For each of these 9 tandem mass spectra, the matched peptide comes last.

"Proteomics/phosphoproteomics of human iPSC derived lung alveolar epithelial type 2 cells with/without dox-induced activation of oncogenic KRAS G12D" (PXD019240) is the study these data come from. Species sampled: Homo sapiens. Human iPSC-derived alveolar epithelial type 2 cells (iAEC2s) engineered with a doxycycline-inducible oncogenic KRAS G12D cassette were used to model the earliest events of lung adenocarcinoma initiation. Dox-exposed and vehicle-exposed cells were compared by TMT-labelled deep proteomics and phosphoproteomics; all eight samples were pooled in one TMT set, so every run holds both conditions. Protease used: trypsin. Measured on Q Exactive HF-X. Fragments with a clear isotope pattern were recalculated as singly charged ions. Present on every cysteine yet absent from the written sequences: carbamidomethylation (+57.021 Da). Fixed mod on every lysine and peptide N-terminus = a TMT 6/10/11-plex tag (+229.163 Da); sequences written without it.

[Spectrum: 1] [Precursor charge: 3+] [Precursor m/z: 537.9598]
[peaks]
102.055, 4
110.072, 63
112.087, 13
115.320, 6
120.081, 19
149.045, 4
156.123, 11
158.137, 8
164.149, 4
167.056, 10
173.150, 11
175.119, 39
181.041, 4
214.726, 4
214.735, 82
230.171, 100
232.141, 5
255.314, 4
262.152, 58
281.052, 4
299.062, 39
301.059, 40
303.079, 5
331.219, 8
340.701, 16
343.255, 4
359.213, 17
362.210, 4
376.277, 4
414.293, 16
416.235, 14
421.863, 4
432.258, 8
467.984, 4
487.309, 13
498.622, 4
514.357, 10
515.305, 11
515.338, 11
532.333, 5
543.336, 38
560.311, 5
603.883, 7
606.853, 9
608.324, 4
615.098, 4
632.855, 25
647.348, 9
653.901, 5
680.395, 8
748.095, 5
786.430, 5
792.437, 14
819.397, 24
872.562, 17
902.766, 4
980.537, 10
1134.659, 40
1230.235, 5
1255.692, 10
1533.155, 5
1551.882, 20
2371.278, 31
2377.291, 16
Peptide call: IAEHLGDSQSLGR
Estimated confidence: high, 99%
Assigned peaks:
y1: 175.119
y2: 232.141
y4: 432.258
y5: 560.311
y6: 647.348
y8: 819.397
b1: 343.255
b2: 414.293
b3: 543.336
b4: 680.395
b4(2+): 340.701
a3: 515.338
imm E: 102.055
imm H: 110.072
imm R-17: 112.087
intact tag: 230.171

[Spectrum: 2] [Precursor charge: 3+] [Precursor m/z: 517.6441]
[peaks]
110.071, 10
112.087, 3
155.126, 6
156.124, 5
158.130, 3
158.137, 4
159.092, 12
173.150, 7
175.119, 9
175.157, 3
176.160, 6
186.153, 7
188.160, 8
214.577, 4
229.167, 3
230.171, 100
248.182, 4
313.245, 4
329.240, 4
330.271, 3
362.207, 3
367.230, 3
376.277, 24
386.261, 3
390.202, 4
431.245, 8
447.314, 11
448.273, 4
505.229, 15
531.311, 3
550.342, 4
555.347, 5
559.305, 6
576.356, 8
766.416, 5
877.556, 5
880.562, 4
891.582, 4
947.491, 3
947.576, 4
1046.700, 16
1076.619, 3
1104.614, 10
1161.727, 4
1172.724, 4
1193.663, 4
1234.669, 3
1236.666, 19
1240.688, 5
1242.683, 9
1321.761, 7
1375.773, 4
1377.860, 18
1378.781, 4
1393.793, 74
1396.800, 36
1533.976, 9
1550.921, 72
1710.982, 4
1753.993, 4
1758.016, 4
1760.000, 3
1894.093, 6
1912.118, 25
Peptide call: CDKIEAK
Estimated confidence: fairly high, 90%
Assigned peaks:
y1: 376.277
y2: 447.314
y3: 576.356
y5: 1046.700
y6: 1161.727
b1: 390.202
b2: 505.229
b5: 1104.614
a1: 362.207
a5: 1076.619
parent: 1550.921
intact tag: 230.171

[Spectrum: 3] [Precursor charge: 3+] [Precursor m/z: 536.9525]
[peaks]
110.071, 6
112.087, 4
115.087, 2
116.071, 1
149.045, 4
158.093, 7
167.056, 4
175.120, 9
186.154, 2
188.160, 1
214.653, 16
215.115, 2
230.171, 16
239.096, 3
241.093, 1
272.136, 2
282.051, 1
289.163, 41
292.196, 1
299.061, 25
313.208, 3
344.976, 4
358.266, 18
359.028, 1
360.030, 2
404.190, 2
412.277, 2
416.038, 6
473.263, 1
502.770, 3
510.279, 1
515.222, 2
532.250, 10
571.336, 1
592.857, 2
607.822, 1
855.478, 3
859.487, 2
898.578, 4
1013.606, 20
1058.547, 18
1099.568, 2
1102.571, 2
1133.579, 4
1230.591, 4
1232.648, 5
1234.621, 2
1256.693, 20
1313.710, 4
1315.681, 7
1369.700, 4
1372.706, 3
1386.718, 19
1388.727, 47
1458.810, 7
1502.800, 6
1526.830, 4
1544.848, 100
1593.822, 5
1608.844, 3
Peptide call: M(ox)VEKDQDGGR
Estimated confidence: high, 99%
Assigned peaks:
y1: 175.120
y3: 289.163
y4: 404.190
y5: 532.250
y7(2+): 502.770
y8: 1133.579
y9: 1232.648
y1-17: 158.093
y2-17: 215.115
y3-17: 272.136
y5-17: 515.222
y9-18(2+): 607.822
b2-64: 412.277
b4-64: 898.578
b5-64: 1013.606
b7-64: 1256.693
b8-64: 1313.710
parent: 1608.844
imm R-17: 112.087
intact tag: 230.171

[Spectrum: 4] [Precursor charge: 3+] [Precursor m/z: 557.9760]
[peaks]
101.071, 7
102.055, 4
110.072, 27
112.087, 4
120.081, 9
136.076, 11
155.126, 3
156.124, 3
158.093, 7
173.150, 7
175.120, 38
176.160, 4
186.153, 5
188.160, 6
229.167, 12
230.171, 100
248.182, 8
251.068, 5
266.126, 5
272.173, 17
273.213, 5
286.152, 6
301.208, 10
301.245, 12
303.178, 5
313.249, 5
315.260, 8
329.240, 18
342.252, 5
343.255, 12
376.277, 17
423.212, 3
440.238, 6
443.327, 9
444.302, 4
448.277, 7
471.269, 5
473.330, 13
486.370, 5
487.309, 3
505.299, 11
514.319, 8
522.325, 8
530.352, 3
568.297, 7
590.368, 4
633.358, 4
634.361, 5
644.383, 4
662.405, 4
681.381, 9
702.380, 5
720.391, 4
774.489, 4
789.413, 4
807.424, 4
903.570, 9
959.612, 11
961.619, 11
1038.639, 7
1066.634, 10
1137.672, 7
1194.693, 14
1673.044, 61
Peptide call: AFGQSSALLQHQR
Estimated confidence: high, 99%
Assigned peaks:
y1: 175.120
y2: 303.178
y3: 440.238
y4: 568.297
y5: 681.381
b1: 301.208
b2: 448.277
b3: 505.299
b4: 633.358
b5: 720.391
b6: 807.424
y1-17: 158.093
y2-17: 286.152
y3-17: 423.212
b5-18: 702.380
b6-18: 789.413
a1: 273.213
imm Q: 101.071
imm H: 110.072
imm R-17: 112.087
imm F: 120.081
intact tag: 230.171

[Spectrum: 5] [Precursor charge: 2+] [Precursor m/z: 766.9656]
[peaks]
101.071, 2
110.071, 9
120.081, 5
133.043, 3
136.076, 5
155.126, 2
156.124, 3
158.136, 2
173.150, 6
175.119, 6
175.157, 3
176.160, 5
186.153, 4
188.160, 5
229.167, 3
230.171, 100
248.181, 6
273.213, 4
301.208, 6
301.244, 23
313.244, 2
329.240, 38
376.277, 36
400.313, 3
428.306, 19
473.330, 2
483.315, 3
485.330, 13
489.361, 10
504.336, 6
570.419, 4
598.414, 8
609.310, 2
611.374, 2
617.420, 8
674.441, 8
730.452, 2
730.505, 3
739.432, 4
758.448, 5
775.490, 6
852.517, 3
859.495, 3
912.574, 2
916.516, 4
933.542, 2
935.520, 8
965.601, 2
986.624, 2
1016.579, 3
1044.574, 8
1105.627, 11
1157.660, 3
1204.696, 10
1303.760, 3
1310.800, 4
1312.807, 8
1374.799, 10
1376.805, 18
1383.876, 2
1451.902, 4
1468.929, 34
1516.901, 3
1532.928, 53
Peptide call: AM(ox)VQQLLQK
Estimated confidence: fairly high, 90%
Assigned peaks:
y1: 376.277
y2: 504.336
y3: 617.420
y4: 730.505
y6: 986.624
b1: 301.208
b6: 916.516
b8: 1157.660
b3-64: 483.315
b4-64: 611.374
b5-64: 739.432
b6-64: 852.517
b7-64: 965.601
a1: 273.213
parent-17(2+): 758.448
parent: 1532.928
imm Q: 101.071
intact tag: 230.171

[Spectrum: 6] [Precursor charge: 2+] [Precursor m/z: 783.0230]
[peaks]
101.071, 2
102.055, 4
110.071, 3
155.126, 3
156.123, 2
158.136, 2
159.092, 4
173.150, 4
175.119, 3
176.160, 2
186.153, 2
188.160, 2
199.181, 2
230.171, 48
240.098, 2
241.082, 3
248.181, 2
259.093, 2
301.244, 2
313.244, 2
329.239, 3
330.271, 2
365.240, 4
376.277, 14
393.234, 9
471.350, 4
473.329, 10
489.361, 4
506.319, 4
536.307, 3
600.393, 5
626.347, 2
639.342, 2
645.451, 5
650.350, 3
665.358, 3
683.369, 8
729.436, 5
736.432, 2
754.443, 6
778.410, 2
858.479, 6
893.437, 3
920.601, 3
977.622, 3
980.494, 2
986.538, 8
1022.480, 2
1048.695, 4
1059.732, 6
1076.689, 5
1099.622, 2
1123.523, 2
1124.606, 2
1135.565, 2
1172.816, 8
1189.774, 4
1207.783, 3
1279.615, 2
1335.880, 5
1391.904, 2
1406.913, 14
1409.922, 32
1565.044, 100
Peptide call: YLGKGVLK
Estimated confidence: high, 99%
Assigned peaks:
y1: 376.277
y2: 489.361
y4: 645.451
y6: 1059.732
y7: 1172.816
b1: 393.234
b2: 506.319
b4: 920.601
b5: 977.622
b6: 1076.689
b7: 1189.774
y2-18: 471.350
a1: 365.240
a6: 1048.695
parent: 1565.044
intact tag: 230.171

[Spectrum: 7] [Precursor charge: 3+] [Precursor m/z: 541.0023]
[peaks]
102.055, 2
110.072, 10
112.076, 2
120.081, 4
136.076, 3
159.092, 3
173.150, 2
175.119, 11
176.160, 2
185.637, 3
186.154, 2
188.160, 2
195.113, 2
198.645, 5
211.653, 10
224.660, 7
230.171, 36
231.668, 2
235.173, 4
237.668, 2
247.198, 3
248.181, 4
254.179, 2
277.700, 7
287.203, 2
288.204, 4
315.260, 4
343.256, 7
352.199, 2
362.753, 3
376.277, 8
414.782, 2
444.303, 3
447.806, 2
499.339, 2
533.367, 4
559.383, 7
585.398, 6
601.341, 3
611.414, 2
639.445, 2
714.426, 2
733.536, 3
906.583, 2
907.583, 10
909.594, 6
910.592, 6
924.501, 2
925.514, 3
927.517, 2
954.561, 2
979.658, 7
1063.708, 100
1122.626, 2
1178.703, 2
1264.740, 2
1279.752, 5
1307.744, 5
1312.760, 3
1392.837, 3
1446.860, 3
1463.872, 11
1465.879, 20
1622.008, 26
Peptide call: LTWEEKK
Estimated confidence: fairly high, 90%
Assigned peaks:
y1: 376.277
y2: 733.536
b1: 343.256
b2: 444.303
a1: 315.260
imm E: 102.055
imm W: 159.092
intact tag: 230.171

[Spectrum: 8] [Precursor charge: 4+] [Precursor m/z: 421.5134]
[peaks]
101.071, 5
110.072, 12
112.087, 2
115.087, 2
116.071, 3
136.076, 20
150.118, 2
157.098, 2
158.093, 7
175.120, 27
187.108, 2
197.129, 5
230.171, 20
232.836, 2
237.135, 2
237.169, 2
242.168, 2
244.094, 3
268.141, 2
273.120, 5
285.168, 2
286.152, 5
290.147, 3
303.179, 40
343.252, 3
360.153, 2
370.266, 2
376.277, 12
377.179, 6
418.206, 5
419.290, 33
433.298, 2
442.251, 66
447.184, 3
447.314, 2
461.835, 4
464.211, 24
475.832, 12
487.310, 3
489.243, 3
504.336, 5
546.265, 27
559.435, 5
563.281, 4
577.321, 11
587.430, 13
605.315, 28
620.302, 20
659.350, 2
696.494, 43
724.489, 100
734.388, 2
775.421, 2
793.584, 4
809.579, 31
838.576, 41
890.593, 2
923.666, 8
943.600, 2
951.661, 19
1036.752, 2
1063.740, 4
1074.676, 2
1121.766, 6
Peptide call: KHLLIGVSSDR
Estimated confidence: high, 99%
Assigned peaks:
y1: 175.120
y2: 290.147
y3: 377.179
y4: 464.211
y5: 563.281
y6: 620.302
b1: 587.430
b2: 724.489
b2(3+): 242.168
b3(2+): 419.290
b4(2+): 475.832
b5: 1063.740
y1-17: 158.093
y2-17: 273.120
y3-17: 360.153
y4-17: 447.184
a1: 559.435
a2: 696.494
a3: 809.579
int(GV): 157.098
int(VS): 187.108
imm H: 110.072
imm R-17: 112.087
intact tag: 230.171

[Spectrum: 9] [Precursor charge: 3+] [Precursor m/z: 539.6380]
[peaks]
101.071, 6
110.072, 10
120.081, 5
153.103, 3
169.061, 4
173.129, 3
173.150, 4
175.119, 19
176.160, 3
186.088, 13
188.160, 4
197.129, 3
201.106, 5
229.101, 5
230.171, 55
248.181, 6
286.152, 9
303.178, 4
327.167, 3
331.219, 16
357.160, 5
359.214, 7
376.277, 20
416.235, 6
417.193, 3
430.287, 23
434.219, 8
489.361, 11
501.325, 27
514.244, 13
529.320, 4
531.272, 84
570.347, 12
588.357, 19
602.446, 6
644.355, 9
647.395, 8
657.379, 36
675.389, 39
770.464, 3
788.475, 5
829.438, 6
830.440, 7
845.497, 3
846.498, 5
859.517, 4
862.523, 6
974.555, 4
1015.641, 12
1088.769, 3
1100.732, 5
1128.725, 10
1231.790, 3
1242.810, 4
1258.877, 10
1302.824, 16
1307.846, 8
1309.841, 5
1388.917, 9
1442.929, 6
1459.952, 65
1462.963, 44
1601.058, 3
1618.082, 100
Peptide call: TVASSLGQIPMQR
Estimated confidence: high, 99%
Assigned peaks:
y1: 175.119
y2: 303.178
y3: 434.219
y4: 531.272
y5: 644.355
y7: 829.438
b1: 331.219
b2: 430.287
b3: 501.325
b4: 588.357
b5: 675.389
b6: 788.475
b7: 845.497
y2-17: 286.152
y3-17: 417.193
y4-17: 514.244
b4-18: 570.347
b5-18: 657.379
b6-18: 770.464
a5: 647.395
int(PMQ): 357.160
imm Q: 101.071
intact tag: 230.171